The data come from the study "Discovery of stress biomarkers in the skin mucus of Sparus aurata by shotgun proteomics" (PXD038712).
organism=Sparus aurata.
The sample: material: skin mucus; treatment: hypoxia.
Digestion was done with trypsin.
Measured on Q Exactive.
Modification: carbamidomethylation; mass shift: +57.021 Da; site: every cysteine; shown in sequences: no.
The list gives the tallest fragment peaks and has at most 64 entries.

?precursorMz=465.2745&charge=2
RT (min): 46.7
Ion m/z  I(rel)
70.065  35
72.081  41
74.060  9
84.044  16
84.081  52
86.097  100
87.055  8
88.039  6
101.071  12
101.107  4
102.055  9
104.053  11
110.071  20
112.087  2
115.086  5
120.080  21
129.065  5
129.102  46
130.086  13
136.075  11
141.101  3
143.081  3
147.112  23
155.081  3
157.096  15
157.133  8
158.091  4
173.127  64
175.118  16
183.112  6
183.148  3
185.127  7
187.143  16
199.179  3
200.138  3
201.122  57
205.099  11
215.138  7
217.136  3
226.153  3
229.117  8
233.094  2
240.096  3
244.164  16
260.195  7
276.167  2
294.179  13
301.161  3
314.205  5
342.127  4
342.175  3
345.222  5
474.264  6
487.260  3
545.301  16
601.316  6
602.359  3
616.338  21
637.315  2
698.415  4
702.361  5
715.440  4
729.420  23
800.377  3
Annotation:
72.081 → immonium V
84.044 → immonium E-H2O
86.097 → immonium L/I
102.055 → immonium E
112.087 → immonium R-NH3
115.086 → internal-AA-CO
143.081 → internal-AA
157.133 → internal-LA-CO
158.091 → y(1)-NH3
173.127 → a(2)
175.118 → y(1)
183.112 → b(2)-H2O
185.127 → internal-LA
201.122 → b(2)
314.205 → b(3)
345.222 → y(3)
474.264 → y(4)
545.301 → y(5)
616.338 → y(6)
729.420 → y(7)
Candidate sequences:
  SILAAEAVR [99%]
PTMs: none; Elemental formula: C40H72N12O13; Precursor error: +0.3 ppm; Matched intensity: 49%; Bonds covered: 6 of 8; Species: Sparus aurata; Neutral mass: 928.534 Da; Order taken from the database: S1-I2, A7-V8